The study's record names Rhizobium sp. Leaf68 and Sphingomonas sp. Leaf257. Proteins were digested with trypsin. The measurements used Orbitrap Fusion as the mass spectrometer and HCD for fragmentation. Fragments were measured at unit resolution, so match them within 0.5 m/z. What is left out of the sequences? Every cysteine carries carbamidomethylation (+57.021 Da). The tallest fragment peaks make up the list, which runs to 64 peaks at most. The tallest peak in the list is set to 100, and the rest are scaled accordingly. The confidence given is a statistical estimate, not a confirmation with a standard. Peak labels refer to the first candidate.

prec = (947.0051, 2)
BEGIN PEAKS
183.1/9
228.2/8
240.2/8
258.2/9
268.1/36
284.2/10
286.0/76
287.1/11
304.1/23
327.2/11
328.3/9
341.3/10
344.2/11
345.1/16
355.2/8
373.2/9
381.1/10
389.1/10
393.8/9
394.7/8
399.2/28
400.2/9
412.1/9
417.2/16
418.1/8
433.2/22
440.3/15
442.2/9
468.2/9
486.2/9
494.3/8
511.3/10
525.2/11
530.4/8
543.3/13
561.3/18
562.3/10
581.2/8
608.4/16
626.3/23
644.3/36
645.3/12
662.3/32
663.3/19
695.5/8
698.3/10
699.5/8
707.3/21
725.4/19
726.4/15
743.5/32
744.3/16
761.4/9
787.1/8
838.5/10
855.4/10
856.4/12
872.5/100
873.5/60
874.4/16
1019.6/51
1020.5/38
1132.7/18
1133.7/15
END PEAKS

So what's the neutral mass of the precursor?
1891.996 Da = 2 × (m/z − 1.00728).

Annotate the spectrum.
  872.5 y8
  286.0 b3-H2O
  873.5 y8 13C
  1019.6 y9
  1020.5 y9 13C
  644.3 b7-H2O
  662.3 b7 or y6
  743.5 b8-H2O
  399.2 b4-H2O
  304.1 b3
  433.2 y4
  1132.7 y10
  561.3 b6 or y5
  417.2 b4
  744.3 b8-H2O 13C
  1133.7 y10 13C
  543.3 b6-H2O or y5-H2O
  856.4 b9-H2O
  344.2 y3-H2O
  389.1 a4
  400.2 b4-H2O 13C
  486.2 b5-H2O
  761.4 b8
  695.5 y13^2

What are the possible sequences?
DSTLSGTVIFPITQAQSK (0.99)

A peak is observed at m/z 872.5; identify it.
mz=872.5; ion=y8; description=the last 8 residues (PITQAQSK), charge 1+

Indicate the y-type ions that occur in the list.
y4, y8, y9, y10 and y13.

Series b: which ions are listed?
b3, b4 and b8.